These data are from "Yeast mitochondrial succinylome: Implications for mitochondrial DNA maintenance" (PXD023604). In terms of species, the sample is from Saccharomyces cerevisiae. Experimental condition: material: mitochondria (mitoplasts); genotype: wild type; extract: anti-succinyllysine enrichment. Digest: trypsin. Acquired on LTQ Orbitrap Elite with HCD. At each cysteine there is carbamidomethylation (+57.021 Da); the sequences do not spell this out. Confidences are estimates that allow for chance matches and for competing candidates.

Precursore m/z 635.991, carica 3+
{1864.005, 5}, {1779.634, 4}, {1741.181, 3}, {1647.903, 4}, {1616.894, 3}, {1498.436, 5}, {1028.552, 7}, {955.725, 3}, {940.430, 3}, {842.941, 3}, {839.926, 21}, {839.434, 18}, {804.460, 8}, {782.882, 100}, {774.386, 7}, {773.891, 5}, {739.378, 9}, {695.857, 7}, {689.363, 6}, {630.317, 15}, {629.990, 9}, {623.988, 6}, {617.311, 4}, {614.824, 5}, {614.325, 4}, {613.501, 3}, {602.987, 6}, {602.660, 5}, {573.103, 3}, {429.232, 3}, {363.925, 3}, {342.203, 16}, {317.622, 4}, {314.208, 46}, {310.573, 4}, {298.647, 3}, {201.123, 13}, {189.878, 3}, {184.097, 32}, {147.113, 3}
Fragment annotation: 147.113: y1 | 804.460: y7 | 1028.552: y9 | 614.325: y11^2+ | 695.857: y12^2+ | 739.378: y13^2+ | 782.882: y14^2+ | 839.434: y15^2+ | 342.203: b2 | 429.232: b3 | 773.891: y14-H2O^2+ | 774.386: y14-NH3^2+ | 201.123: a1 | 314.208: a2 | 629.990: parent-H2O^3+ | 630.317: parent-NH3^3+ | 614.824: y11^2+ iso1
Rank 1: K(succ)LSSYAQSHLENTSIK (confidence 99%)
PTMs: succinylation on K1; Formula: C82H132N22O30; Backbone bonds with an ion: 8 of 15; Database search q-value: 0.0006; Protein: Rotenone-insensitive NADH-ubiquinone oxidoreductase, mitochondrial (NDI1, P32340); Precursor neutral mass: 1904.951 Da; Stretches of unproven order: A6-Q7, S8-H9, L10-I15